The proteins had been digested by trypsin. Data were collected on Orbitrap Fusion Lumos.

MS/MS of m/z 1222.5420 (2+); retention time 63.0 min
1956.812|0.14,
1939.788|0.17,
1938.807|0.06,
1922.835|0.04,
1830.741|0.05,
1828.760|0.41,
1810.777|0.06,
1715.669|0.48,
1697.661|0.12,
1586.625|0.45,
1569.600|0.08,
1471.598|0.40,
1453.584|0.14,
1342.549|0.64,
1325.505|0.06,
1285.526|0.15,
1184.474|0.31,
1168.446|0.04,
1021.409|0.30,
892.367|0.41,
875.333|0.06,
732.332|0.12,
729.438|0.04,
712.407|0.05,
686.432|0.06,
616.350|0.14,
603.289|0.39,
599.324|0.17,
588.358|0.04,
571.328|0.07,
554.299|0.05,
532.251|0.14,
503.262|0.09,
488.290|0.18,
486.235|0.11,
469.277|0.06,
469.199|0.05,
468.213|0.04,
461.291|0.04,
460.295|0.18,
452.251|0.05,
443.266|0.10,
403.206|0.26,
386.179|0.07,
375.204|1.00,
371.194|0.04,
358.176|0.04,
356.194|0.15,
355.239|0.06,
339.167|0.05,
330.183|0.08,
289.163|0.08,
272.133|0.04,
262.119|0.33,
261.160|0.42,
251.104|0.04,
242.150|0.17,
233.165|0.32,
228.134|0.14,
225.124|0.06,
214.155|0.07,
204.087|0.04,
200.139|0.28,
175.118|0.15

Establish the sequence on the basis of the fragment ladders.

The precursor ion at m/z 1222.5420 carries charge 2+, so its neutral mass is 2443.069 Da.

y ions read from the C-terminal end; the starting point is water plus a proton (19.018):
y1 175.118: +156.100 = R
y2 289.163: +114.045 = N
y3 403.206: +114.043 = N
y4 532.251: +129.045 = E
y5 603.289: +71.038 = A
y6 732.332: +129.043 = E
y7 892.367: +160.035 = C(+57.02)
y8 1021.409: +129.042 = E
y9 1184.474: +163.065 = Y
y10 1285.526: +101.052 = T
y11 1342.549: +57.023 = G
y12 1471.598: +129.049 = E
y13 1586.625: +115.027 = D
y14 1715.669: +129.044 = E
y15 1828.760: +113.091 = L/I
y16 1956.812: +128.052 = Q
From the final y ion to the full peptide (MH+): 487.26 = a gap, not read here

b series, read from the N-terminus, starting from a proton (1.007):
b2 261.160: +260.153 = possibly F + L/I (order not shown)
b3 375.204: +114.044 = N
b4 488.290: +113.086 = L/I
b5 616.350: +128.060 = Q
b6 729.438: +113.088 = L/I

Reading, N- to C-terminus: (260.153 Da)NLQLEDEGTYEC(cam)EAENNR (unresolved stretches are given as masses). Any L could be I.

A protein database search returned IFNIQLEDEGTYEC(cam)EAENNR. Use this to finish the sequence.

260.153 = IF (calculated 260.152)
The peptide's calculated mass is 2443.060 Da.

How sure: near certain, 99%
Explained peaks: y1 +R 175.118, y2 +N 289.163, y3 +N 403.206, y4 +E 532.251, y5 +A 603.289, y6 +E 732.332, y7 +C(cam) 892.367, y8 +E 1021.409, y9 +Y 1184.474, y10 +T 1285.526, y11 +G 1342.549, y12 +E 1471.598, y13 +D 1586.625, y14 +E 1715.669, y15 +L 1828.760, y16 +Q 1956.812, b2 +IF 261.160, b3 +N 375.204, b4 +I 488.290, b5 +Q 616.350, b6 +L 729.438, y2-NH3 272.133, y3-NH3 386.179, y7-NH3 875.333, y11-NH3 1325.505, y12-H2O 1453.584, y13-NH3 1569.600, y14-H2O 1697.661, y16-H2O 1938.807, y16-NH3 1939.788, b3-NH3 358.176, b5-NH3 599.324, b6-NH3 712.407, a2 233.165, a4 460.295, a5 588.358, int. IQ-CO 214.155, int. IQ 242.150, int. FN 262.119, int. IQL 355.239, int. NIQ 356.194, int. QLE 371.194, int. FNIQ 503.262